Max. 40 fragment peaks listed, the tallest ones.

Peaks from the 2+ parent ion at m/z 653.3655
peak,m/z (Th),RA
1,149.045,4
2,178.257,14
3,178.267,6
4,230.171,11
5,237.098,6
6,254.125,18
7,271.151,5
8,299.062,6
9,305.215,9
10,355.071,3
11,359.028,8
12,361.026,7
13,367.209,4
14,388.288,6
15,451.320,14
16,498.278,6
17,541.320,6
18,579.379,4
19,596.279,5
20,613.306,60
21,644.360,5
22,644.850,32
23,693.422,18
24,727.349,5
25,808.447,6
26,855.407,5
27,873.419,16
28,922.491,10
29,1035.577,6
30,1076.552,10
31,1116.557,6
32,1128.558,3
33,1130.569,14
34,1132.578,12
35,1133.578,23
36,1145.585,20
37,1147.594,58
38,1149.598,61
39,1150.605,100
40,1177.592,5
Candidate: NRINDNQK[+304.2071] (0.99)
Mods: a TMTpro tag on K8 | Chemical formula: C47[13C]7H93N17[15N]2O18 | Precursor mass error: +3.3 ppm | Bond coverage: 6 of 7 | Species: Mus musculus | Order not fixed by the main ion series: N1-R2
Fragment assignments: 254.125 b2-NH3, 271.151 b2, 305.215 whole tag, 367.209 b3-NH3, 451.320 y1, 498.278 b4, 579.379 y2, 596.279 b5-NH3, 613.306 b5, 644.360 parent-H2O 2+, 644.850 parent-NH3 2+, 693.422 y3, 727.349 b6, 808.447 y4, 855.407 b7, 922.491 y5, 1035.577 y6

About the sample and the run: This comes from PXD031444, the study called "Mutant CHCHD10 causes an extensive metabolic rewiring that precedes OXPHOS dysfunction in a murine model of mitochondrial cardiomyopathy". The sample was obtained from Mus musculus. Conditions of this sample: material: heart. Enzyme used for proteolysis: trypsin. The measurements used Orbitrap Fusion Lumos as the mass spectrometer and HCD for fragmentation.